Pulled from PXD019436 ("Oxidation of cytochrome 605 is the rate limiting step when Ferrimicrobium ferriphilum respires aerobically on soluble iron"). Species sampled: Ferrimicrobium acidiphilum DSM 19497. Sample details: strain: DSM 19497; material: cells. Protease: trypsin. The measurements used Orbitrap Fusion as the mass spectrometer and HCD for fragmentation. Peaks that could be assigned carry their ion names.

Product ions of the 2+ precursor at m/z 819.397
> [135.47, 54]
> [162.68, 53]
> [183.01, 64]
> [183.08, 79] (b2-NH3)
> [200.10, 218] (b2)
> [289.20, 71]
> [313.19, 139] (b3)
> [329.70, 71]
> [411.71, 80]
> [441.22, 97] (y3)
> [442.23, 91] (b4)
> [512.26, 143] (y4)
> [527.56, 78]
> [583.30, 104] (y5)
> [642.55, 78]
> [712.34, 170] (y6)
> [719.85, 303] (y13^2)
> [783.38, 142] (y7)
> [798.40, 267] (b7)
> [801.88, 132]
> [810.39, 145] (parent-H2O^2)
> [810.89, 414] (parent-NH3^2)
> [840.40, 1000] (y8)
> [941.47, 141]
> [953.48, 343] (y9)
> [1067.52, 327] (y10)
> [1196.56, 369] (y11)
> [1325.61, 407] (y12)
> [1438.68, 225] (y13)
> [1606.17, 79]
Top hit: AQLEENLGAQ(deam)AAHER
Confidence in the match: 99%
Elemental formula: C67H108N22O26; Theoretical neutral mass: 1636.7805 Da; Share of listed intensity explained: 85%; Cleavages seen: 11 of 14; Protein: L-glyceraldehyde 3-phosphate reductase (gpr1, A0A0D8FWV0); Organism: Ferrimicrobium acidiphilum; Stretches of unproven order: A1-Q2, H13-R15